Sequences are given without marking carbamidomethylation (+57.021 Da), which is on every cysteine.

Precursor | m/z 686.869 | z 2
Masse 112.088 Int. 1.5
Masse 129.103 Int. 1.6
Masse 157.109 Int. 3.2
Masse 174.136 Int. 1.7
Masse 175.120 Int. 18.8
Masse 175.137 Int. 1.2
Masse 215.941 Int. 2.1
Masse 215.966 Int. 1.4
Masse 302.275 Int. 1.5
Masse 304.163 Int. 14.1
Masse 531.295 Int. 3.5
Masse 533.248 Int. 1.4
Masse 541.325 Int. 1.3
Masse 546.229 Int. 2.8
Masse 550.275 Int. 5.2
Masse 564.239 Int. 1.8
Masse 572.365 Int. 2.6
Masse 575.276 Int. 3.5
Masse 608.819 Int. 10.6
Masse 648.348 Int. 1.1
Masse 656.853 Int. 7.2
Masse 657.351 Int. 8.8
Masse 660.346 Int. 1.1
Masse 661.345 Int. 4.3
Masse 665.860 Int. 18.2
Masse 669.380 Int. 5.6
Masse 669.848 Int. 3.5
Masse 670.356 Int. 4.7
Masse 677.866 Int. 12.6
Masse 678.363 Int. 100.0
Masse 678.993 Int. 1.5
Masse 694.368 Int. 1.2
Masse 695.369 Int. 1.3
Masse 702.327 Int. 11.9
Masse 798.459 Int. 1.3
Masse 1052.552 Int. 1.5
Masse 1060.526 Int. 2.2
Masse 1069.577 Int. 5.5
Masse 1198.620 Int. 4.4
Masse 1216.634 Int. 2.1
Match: RRVEKEAAEER
ID confidence: very high
Not ruled out: n/a
Modified residues: none
Molecular formula: C55H97N21O20
Theoretical neutral mass: 1371.7219 Da
Intensity explained: 65%
Bond coverage: 6 of 10
Source protein: MRPL25 domain-containing protein (Esi_0058_0050, D7G4S4)
Protein positions: 224-234
Protein's organism: Ectocarpus siliculosus
Measured neutral mass: 1371.723 Da
Peak assignments: 112.088 = Imm-R-NH3; 157.109 = y1-H2O; 175.120 = y1; 304.163 = y2; 541.325 = b4; 575.276 = y5; 608.819 = y10++; 677.866 = precursor-H2O++; 678.363 = precursor-NH3++; 798.459 = b6; 1052.552 = b9-NH3; 1060.526 = y9; 1069.577 = b9; 1198.620 = b10; 1216.634 = y10

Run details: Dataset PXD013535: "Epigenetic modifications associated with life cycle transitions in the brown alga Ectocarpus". The sample material stems from Ectocarpus siliculosus. The sample was digested using trypsin. Instrument: Q Exactive HF-X; fragmentation: HCD.